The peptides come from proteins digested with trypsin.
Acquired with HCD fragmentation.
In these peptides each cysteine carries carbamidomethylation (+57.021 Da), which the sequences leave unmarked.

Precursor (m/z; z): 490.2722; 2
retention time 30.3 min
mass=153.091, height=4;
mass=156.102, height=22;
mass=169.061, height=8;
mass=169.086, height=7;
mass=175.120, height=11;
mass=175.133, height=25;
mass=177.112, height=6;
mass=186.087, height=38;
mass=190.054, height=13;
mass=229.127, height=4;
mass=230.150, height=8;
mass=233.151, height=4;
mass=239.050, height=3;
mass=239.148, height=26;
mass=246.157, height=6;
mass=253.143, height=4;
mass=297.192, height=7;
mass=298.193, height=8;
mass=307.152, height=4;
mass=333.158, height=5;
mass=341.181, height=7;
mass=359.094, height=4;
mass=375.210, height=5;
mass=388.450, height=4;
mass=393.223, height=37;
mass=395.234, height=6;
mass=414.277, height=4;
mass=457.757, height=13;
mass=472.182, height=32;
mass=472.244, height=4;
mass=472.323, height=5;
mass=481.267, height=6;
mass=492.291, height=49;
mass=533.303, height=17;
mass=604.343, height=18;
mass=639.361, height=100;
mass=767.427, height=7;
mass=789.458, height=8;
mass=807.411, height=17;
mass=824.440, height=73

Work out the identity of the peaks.
175.120,y1
246.157,y2
393.223,y3
492.291,y4
639.361,y5
767.427,y6
824.440,y7
156.102,b1
341.181,b3
229.127,y2-NH3
807.411,y7-NH3
481.267,precursor-H2O 2+
186.087,int(GQ)
333.158,int(GQF)

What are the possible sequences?
* [Acetyl]-IGQFVFAR - 0.99

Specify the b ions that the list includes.
b1 and b3.

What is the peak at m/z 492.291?
For m/z 492.291, the assignment is y4: the last 4 residues (VFAR), charge 1+.